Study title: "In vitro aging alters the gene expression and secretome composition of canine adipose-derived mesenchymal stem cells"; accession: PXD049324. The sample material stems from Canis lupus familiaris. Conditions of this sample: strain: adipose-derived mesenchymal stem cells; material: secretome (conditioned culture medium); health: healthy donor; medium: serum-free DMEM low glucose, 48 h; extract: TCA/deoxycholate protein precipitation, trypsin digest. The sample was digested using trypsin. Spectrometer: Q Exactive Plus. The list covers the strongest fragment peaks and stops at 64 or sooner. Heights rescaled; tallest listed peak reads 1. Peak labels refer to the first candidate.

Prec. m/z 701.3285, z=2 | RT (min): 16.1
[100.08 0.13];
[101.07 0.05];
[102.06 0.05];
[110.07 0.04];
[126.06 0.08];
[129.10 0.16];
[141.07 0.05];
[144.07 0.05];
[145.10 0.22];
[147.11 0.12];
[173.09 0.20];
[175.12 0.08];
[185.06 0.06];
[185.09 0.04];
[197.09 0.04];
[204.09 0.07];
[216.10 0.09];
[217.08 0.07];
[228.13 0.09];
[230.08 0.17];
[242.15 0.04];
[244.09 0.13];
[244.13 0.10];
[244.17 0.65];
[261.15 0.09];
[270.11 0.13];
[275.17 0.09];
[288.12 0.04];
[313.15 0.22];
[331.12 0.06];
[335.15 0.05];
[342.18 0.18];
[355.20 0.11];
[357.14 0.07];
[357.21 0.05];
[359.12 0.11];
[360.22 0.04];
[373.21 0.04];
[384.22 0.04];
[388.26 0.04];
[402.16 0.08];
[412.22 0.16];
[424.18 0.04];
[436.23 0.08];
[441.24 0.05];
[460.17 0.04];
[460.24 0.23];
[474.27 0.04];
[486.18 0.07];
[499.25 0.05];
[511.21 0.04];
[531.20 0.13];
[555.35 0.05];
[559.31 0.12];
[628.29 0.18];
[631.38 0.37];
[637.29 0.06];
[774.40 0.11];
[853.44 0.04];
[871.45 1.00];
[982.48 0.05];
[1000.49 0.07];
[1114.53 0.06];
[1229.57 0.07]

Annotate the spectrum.
y1 +K at 147.11, y2 +P at 244.17, y3 +E at 373.21, y4 +S at 460.24, y5 +V at 559.31, y7 +SQ at 774.40, y8 +P at 871.45, y8++ at 436.23, y9 +E at 1000.49, y10 +N at 1114.53, y11 +D at 1229.57, b2 +AT at 173.09, b3 +D at 288.12, b4 +N at 402.16, b5 +E at 531.20, y1-H2O at 129.10, y3-H2O at 355.20, y8-H2O at 853.44, y9-H2O at 982.48, b3-H2O at 270.11, a2 at 145.10, internal PS at 185.09, internal SQ at 216.10, internal TD at 217.08, internal QV at 228.13, internal DN at 230.08, internal NE at 244.09, internal PSQ at 313.15, internal TDN at 331.12, internal DNE at 359.12, internal PSQV at 412.22, internal TDNE at 460.17, internal PSQVS at 499.25, internal PSQVSE at 628.29, imm Q at 101.07, imm E at 102.06

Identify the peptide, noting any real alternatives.
* ATDNEPSQVSEPK (99%)

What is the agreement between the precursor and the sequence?
We calculate m/z 701.3283, so the error is +0.4 ppm.

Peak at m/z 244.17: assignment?
That peak, m/z 244.17, is y2: the last 2 residues (PK), charge 1+.

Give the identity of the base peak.
The signal at m/z 871.45 corresponds to y8, namely the last 8 residues (PSQVSEPK), charge 1+.

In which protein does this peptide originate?
EMILIN-2 (EMILIN2, A0A8C0RW19), residues 2100 to 2112.